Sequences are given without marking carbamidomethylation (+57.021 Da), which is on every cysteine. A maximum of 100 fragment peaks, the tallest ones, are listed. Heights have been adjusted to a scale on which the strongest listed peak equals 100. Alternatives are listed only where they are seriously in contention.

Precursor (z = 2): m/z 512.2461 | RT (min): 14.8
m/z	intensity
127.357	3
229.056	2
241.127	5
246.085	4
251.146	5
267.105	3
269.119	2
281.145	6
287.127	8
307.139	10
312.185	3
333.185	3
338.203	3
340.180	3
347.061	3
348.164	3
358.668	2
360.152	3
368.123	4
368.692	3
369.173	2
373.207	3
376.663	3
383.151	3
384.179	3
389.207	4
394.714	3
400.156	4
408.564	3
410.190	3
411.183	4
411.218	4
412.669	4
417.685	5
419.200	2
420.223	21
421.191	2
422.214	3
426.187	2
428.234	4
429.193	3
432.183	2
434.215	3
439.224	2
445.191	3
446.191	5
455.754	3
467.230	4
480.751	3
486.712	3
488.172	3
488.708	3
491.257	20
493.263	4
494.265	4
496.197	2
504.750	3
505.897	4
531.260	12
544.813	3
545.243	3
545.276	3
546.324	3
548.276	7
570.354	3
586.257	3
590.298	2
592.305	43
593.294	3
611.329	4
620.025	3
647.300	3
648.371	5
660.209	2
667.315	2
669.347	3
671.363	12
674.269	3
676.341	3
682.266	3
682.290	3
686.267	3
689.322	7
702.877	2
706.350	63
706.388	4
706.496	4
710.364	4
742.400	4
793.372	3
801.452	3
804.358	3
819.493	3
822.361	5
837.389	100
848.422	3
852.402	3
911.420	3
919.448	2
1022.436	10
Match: SVMNTALCK
Est. probability: 99%
Mods: only the fixed ones
Theoretical neutral mass: 1022.4889 Da
Explained intensity: 47%
Backbone bonds with an ion: 6 of 8
Observed mass: 1022.478 Da
Peak labels:
y2	307.14
y7-H2O^2+	410.19
y7^2+	419.20
y3	420.22
b4	432.18
y4	491.26
b6-H2O	586.26
y5	592.31
y6-NH3	689.32
y6	706.35
y7	837.39

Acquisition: The sample was digested using trypsin.